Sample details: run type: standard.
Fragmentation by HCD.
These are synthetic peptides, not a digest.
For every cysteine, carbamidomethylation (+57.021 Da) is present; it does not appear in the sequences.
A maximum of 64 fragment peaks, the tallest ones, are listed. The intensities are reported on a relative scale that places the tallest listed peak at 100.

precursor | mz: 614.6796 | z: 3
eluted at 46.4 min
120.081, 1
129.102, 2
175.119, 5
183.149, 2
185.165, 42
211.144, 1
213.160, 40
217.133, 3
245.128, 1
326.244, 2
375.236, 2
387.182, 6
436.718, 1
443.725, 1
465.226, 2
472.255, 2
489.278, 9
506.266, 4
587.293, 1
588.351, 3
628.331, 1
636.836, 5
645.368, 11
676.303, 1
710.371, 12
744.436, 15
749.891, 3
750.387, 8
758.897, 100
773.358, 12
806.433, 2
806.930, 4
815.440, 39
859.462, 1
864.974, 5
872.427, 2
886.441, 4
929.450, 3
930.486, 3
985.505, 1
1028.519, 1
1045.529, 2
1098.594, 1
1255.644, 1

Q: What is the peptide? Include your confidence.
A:
  LVLPFARDADVGVNSLR [0.99]

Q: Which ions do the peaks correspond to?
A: 120.081 = imm. F, 175.119 = y1, 183.149 = LP-CO internal, 185.165 = a2, 211.144 = LP internal, 213.160 = b2, 217.133 = PF-CO internal, 245.128 = PF internal, 326.244 = b3, 375.236 = y3, 472.255 = y4-NH3, 489.278 = y4, 506.266 = y14+++, 587.293 = PFARD internal, 588.351 = y5, 636.836 = y12++, 645.368 = y6, 710.371 = y13++, 744.436 = y7, 749.891 = y14-H2O++, 750.387 = y14-NH3++, 758.897 = y14++, 806.433 = y15-H2O++, 806.930 = y15-NH3++, 815.440 = y15++, 859.462 = y8, 864.974 = y16++, 1045.529 = y10, 1098.594 = b10, 1255.644 = y12-NH3